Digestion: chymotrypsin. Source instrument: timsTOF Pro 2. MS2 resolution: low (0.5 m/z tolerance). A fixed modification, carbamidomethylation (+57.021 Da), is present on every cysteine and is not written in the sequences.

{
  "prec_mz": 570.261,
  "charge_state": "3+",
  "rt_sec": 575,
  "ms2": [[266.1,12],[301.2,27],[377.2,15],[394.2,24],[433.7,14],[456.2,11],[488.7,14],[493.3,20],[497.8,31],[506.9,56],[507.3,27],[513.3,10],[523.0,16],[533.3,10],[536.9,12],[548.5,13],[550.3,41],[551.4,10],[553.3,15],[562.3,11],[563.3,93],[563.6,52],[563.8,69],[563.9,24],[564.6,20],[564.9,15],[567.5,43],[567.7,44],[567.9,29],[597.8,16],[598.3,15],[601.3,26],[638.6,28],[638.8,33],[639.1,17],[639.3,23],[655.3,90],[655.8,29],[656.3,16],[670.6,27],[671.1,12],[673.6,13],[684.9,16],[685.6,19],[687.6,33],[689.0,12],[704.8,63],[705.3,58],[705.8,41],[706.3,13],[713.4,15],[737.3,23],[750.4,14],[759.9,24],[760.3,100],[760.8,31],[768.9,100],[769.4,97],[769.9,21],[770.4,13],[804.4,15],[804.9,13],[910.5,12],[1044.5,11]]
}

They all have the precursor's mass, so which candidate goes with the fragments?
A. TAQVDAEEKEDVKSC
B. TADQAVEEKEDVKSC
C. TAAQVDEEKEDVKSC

The peptide is TAQVDAEEKEDVKSC (A). b and y ions matched: 13 for A, 9 for B and 9 for C.

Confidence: firm
Assignments: 266.1 = y2; 394.2 = y3; 493.3 = y4; 737.3 = y6; 497.8 = y8^2; 562.3 = y9^2; 597.8 = y10^2; 655.3 = y11^2; 704.8 = y12^2; 768.9 = y13^2; 804.4 = y14^2; 301.2 = b3